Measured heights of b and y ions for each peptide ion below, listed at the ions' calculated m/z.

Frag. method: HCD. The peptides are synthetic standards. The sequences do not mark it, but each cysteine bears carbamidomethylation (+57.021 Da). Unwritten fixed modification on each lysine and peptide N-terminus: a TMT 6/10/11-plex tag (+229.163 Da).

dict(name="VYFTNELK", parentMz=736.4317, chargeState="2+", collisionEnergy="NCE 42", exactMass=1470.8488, ions=[(329.239,1000,"b1"),(376.276,630,"y1"),(489.360,360,"y2"),(492.302,560,"b2"),(618.402,120,"y3"),(639.370,230,"b3"),(732.445,140,"y4"),(740.418,120,"b4"),(833.493,160,"y5"),(854.461,120,"b5"),(980.561,110,"y6"),(983.504,140,"b6"),(1096.588,30,"b7"),(1143.625,110,"y7")])

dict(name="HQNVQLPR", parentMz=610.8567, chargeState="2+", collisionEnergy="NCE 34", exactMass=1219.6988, ions=[(175.119,548,"y1"),(272.172,548,"y2"),(354.703,369,"b4^2+"),(367.229,940,"b1"),(418.732,1000,"b5^2+"),(475.274,238,"b6^2+"),(495.288,262,"b2"),(609.331,440,"b3"),(708.399,369,"b4"),(726.426,500,"y6"),(836.458,917,"b5"),(854.484,917,"y7"),(949.542,726,"b6")])

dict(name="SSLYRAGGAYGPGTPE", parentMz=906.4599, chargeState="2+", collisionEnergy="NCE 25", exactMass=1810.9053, ions=[(245.113,390,"y2"),(317.202,30,"b1"),(346.161,20,"y3"),(404.234,10,"b2"),(500.235,90,"y5"),(517.318,30,"b3"),(557.257,70,"y6"),(628.335,20,"b10^2+"),(656.846,40,"b11^2+"),(680.382,20,"b4"),(705.372,20,"b12^2+"),(720.320,20,"y7"),(733.883,40,"b13^2+"),(784.407,1000,"b14^2+"),(832.933,20,"b15^2+"),(836.483,20,"b5"),(1092.600,20,"b9"),(1255.663,40,"b10"),(1295.601,10,"y13"),(1312.685,30,"b11"),(1567.807,30,"b14")])

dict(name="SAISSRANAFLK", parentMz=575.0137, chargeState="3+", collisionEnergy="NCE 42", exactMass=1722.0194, ions=[(317.202,220,"b1"),(376.276,1000,"y1"),(388.239,440,"b2"),(416.248,160,"b6^2+"),(489.360,690,"y2"),(501.323,510,"b3"),(508.788,80,"b8^2+"),(544.307,100,"b9^2+"),(568.343,20,"y8^2+"),(588.355,320,"b4"),(611.859,60,"y9^2+"),(617.841,190,"b10^2+"),(636.428,390,"y3"),(668.401,80,"y10^2+"),(674.383,130,"b11^2+"),(675.387,180,"b5"),(703.919,100,"y11^2+"),(707.465,180,"y4"),(821.508,140,"y5"),(831.489,20,"b6"),(892.545,140,"y6"),(902.526,20,"b7"),(1234.674,30,"b10"),(1347.758,20,"b11")])